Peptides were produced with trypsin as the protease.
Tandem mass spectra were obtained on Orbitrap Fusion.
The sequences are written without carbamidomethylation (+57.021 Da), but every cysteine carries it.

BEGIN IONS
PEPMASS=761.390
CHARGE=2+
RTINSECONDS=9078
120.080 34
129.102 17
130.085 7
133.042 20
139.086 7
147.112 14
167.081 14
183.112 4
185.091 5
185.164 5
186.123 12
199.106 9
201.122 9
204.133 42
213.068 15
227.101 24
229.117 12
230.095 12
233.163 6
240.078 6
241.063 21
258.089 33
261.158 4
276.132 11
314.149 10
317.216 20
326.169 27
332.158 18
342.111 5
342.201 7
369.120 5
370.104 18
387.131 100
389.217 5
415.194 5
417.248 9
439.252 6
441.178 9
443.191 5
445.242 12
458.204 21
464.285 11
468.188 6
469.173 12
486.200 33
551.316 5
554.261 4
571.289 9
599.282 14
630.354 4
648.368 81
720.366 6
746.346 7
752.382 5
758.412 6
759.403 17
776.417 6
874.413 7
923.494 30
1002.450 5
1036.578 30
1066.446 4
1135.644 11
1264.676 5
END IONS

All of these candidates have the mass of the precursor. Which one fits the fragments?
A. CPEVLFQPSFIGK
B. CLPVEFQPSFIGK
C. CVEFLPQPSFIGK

It is A, CPEVLFQPSFIGK. b and y ions matched: 16 for A, 11 for B and 9 for C.

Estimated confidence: high, 99%
Peak identities: 120.080 -> imm(F), 129.102 -> y1-H2O, 130.085 -> y1-NH3, 133.042 -> a1, 147.112 -> y1, 167.081 -> PS-H2O internal, 185.091 -> PS internal, 186.123 -> y2-H2O, 199.106 -> PE-CO internal, 201.122 -> EV-CO internal, 204.133 -> y2, 227.101 -> PE internal, 229.117 -> EV internal, 230.095 -> a2, 233.163 -> LF-CO internal, 240.078 -> b2-H2O, 258.089 -> b2, 261.158 -> LF internal, 276.132 -> FQ internal, 314.149 -> PSF-H2O internal, 317.216 -> y3, 326.169 -> PEV internal, 332.158 -> PSF internal, 342.201 -> EVL internal, 369.120 -> b3-H2O, 387.131 -> b3, 389.217 -> LFQ internal, 439.252 -> PEVL internal, 445.242 -> PSFI internal, 458.204 -> a4, 464.285 -> y4, 468.188 -> b4-H2O, 486.200 -> b4, 551.316 -> y5, 571.289 -> a5, 599.282 -> b5, 630.354 -> y6-H2O, 648.368 -> y6, 746.346 -> b6, 752.382 -> p-H2O^2, 758.412 -> y7-H2O, 759.403 -> y7-NH3, 874.413 -> b7, 923.494 -> y8, 1036.578 -> y9, 1135.644 -> y10, 1264.676 -> y11